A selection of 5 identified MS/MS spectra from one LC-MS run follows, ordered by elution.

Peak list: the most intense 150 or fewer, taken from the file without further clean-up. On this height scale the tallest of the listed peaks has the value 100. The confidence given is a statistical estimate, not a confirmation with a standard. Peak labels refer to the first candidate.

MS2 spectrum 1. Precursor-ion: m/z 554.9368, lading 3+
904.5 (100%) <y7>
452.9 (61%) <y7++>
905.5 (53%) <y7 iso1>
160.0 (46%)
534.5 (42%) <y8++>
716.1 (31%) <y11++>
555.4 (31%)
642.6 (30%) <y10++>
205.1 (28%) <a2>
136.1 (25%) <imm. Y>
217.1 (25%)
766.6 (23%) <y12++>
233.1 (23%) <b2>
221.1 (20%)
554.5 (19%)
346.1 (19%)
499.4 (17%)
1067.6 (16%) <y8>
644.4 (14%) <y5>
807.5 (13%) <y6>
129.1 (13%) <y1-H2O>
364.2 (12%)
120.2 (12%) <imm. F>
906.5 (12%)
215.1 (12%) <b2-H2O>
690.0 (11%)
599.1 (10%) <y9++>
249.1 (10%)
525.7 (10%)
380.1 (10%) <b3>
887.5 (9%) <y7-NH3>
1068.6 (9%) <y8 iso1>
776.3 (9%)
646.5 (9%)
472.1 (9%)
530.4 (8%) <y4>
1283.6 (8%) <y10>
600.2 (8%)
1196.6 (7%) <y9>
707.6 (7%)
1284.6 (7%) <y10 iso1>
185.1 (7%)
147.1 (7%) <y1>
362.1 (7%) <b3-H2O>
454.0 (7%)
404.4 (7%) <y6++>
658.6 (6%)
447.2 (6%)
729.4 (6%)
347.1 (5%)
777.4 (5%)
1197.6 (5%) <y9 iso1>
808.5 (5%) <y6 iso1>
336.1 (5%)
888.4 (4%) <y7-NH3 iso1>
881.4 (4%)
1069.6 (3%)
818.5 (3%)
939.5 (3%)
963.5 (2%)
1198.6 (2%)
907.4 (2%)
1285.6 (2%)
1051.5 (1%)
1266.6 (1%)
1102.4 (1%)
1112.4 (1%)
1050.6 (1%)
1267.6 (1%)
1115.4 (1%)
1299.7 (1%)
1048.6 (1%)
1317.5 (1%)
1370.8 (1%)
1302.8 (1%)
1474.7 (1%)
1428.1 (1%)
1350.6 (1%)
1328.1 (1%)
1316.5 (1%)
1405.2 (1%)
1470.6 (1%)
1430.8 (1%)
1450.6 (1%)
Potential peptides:
1. MTFSEYPYNNLRK (firm, 99%)
Theoretical neutral mass: 1661.7872 Da
Order not fixed by the main ion series: N10-R12

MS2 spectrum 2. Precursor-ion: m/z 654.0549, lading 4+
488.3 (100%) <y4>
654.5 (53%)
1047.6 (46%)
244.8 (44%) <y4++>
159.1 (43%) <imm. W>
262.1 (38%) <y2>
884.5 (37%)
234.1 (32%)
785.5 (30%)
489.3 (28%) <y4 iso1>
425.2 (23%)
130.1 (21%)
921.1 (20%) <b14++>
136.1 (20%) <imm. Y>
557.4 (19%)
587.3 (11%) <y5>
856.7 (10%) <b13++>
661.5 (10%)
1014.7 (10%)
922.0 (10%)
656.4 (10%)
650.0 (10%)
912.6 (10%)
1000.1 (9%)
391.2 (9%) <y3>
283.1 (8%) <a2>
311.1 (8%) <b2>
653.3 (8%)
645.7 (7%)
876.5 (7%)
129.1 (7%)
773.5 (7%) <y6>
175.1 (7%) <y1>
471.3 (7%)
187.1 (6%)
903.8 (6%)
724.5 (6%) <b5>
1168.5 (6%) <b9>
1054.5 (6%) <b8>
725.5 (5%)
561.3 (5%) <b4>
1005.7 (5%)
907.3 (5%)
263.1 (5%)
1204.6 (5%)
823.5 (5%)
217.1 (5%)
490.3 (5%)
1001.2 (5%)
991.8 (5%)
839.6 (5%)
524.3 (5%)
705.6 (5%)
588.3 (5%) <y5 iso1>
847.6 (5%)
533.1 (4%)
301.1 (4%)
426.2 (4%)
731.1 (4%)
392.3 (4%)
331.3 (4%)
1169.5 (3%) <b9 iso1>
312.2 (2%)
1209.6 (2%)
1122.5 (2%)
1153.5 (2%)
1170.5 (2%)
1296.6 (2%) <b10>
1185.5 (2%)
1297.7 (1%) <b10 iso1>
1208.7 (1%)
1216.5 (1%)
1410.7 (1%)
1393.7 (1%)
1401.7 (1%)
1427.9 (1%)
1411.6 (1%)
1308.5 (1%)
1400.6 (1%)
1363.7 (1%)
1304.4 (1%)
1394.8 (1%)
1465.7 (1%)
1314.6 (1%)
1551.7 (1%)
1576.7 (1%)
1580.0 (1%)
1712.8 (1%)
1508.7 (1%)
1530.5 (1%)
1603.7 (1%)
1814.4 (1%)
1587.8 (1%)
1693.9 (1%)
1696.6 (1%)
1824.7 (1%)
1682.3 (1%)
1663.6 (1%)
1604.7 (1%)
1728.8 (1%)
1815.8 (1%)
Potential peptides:
1. YFIHYSGWNKNWDEWVPESR (firm, 99%)
Theoretical neutral mass: 2612.1873 Da
Order not fixed by the main ion series: Y1-F2, I3-H4, S6-W8, N11-D13

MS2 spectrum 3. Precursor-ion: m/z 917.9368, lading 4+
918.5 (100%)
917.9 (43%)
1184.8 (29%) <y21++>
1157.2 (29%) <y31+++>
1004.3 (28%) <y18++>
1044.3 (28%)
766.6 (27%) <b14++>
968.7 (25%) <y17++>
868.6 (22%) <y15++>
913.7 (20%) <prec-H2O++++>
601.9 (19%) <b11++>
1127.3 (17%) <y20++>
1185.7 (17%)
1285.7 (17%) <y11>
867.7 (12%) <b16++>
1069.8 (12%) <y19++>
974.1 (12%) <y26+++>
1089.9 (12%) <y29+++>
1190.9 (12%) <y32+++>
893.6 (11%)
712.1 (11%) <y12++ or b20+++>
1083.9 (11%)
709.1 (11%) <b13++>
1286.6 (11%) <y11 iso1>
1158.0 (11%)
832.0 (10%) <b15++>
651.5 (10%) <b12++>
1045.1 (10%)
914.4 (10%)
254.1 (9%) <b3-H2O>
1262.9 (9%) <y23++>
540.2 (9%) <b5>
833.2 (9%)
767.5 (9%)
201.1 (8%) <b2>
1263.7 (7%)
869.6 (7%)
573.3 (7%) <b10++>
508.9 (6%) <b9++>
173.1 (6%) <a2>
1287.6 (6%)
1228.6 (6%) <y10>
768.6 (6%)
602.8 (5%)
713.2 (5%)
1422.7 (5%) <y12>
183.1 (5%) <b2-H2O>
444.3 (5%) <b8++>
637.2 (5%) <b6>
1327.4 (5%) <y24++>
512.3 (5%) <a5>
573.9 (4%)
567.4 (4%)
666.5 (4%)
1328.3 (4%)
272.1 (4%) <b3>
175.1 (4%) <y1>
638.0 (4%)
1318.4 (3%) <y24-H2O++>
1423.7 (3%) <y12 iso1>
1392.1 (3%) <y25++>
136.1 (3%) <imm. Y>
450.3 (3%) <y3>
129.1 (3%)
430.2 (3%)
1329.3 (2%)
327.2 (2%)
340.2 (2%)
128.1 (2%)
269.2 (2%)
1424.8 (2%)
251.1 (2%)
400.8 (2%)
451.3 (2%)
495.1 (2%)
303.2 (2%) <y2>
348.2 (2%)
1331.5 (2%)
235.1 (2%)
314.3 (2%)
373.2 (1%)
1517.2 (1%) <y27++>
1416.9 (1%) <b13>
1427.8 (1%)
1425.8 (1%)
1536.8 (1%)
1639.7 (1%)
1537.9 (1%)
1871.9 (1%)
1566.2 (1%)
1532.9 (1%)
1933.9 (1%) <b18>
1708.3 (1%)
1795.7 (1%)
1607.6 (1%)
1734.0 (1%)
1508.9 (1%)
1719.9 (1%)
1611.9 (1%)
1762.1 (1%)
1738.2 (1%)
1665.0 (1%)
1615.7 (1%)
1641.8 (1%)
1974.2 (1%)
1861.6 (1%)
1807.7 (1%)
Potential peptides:
1. VTAMHPLHEEGVDDMASLAELHGGSIMYNLFQR (firm, 99%)
Theoretical neutral mass: 3667.7222 Da
Order not fixed by the main ion series: S17-L18, A19-L21, G24-L30

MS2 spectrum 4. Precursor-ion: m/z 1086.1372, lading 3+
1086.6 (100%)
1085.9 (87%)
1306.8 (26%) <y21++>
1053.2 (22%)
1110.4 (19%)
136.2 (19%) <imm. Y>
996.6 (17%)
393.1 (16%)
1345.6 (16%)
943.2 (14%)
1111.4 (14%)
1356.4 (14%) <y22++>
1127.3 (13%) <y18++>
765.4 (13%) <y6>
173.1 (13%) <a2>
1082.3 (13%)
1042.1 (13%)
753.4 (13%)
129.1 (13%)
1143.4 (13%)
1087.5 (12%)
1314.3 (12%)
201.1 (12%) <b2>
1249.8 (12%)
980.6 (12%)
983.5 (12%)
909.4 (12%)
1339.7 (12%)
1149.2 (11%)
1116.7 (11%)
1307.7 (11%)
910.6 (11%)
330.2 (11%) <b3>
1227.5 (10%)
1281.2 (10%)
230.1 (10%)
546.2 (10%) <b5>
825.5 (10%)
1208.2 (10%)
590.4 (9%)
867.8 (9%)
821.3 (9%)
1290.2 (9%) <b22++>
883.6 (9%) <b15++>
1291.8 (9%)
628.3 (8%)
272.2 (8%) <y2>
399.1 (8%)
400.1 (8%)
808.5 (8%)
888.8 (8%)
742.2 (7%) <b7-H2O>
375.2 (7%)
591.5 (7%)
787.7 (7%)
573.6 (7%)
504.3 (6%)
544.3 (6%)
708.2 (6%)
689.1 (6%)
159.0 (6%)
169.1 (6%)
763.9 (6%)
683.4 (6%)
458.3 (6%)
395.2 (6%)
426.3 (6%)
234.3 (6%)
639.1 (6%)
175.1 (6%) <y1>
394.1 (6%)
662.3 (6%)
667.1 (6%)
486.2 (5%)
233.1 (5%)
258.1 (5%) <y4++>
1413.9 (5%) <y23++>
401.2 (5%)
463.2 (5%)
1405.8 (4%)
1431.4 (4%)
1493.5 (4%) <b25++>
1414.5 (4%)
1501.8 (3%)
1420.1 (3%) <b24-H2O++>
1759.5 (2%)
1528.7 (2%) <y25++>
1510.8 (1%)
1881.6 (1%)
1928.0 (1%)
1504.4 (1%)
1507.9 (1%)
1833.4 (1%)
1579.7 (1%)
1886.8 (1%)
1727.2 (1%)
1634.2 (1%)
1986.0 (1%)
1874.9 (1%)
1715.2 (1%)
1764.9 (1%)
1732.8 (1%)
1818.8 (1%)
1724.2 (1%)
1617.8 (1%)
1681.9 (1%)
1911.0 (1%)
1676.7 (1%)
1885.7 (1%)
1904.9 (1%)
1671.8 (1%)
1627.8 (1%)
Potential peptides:
1. AEETDVDDEFERPTMSFESYLSYDQPR (firm, 99%)
Theoretical neutral mass: 3255.3826 Da
Order not fixed by the main ion series: A1-E2, D7-E9, F10-M15, S16-L21, D24-Q25

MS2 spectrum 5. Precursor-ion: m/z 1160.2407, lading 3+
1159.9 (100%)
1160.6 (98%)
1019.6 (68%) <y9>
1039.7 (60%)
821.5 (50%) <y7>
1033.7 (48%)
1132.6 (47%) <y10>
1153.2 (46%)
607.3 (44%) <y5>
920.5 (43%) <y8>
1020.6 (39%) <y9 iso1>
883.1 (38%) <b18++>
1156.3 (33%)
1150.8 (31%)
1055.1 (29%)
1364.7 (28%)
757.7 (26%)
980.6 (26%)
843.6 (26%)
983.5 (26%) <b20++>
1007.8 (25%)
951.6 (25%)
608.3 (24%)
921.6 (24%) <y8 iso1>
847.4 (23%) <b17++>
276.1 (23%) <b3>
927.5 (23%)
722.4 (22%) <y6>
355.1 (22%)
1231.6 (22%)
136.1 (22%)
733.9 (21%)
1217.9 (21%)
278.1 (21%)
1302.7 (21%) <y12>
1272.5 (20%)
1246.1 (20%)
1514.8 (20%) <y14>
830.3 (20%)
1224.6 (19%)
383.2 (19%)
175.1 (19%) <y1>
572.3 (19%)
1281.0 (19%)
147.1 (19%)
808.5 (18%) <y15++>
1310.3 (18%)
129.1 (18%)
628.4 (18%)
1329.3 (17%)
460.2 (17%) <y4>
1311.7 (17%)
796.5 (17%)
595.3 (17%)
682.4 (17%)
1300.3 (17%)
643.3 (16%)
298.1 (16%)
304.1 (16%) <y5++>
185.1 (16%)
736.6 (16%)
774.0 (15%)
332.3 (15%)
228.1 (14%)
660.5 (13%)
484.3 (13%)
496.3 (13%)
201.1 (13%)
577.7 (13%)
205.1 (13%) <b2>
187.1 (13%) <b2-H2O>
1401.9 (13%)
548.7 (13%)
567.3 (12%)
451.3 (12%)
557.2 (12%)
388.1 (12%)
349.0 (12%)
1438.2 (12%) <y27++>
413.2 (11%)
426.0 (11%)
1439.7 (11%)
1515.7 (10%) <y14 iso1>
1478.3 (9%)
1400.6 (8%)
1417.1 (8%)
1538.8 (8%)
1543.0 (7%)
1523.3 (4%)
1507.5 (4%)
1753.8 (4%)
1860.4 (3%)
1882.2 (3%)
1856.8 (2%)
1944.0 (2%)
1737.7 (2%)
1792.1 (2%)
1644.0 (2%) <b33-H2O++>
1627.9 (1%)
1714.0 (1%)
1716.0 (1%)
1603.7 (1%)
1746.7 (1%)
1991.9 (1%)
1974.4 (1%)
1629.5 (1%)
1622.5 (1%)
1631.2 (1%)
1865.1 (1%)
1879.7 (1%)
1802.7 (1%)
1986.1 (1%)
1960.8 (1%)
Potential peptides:
1. FGAQGSGFGQMDRPSGIAVTPDGLIVVVDFGNNR (firm, 99%)
Theoretical neutral mass: 3477.7099 Da
Order not fixed by the main ion series: F1-G2, Q4-G7, F8-I17, P21-D22, G23-L24, G31-N33

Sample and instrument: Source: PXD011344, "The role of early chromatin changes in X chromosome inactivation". Sample source (organism): Mus musculus. Nuclear extracts, anti-FLAG M2 magnetic bead IP, on-bead trypsin/LysC digestion, C18 StageTip desalting; nano-LC on 50 cm C18 column, 100 min gradient, Orbitrap Fusion with HCD fragmentation and ion trap MS2; label-free quantification. Recorded for this sample: strain: TX1072 female embryonic stem cell line or derived clone; material: embryonic stem cell nuclear extract; extract: anti-FLAG immunoprecipitation, on-bead digest. Enzyme used for proteolysis: trypsin. The instrument in this experiment was Orbitrap Fusion; ions were fragmented by HCD. Fragments were measured at unit resolution, so match them within 0.5 m/z.